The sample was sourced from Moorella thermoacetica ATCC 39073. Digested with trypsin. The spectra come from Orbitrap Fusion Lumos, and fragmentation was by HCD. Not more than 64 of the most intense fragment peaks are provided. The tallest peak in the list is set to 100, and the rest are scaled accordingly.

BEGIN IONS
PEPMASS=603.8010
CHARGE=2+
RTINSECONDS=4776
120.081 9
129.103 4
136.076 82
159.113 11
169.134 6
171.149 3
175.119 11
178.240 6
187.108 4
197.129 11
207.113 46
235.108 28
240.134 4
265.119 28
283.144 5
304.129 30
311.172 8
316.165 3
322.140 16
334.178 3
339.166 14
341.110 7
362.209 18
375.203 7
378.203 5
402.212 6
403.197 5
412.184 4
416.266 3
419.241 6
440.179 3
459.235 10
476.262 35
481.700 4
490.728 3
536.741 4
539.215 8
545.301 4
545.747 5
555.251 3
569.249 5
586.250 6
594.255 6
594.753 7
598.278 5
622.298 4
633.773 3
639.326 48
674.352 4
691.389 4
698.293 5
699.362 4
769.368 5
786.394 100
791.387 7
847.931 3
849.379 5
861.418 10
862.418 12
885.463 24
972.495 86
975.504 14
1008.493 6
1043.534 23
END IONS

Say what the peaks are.
y1 at 175.119, y3 at 419.241, y4 at 476.262, y5 at 639.326, y6 at 786.394, y7 at 885.463, y8 at 972.495, y9 at 1043.534, b2 at 235.108, b3 at 322.140, y3-NH3 at 402.212, y4-NH3 at 459.235, y5-NH3 at 622.298, y6-NH3 at 769.368, b3-H2O at 304.129, b4-H2O at 403.197, a2 at 207.113, internal SV-CO at 159.113, internal SV at 187.108, internal SVF-H2O at 316.165, internal SVF at 334.178, Imm-F at 120.081, Imm-Y at 136.076

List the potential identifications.
YASVFYGPFR
ID confidence: near certain

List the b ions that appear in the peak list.
b2 and b3.

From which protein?
Delta-aminolevulinic acid dehydratase (Moth_1246, Q2RJ29), residues 197 to 206; it is shared, with other genes numbering 1.

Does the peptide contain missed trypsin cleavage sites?
Zero.

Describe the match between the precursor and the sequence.
Calculated m/z: 603.8007; error: +0.4 ppm.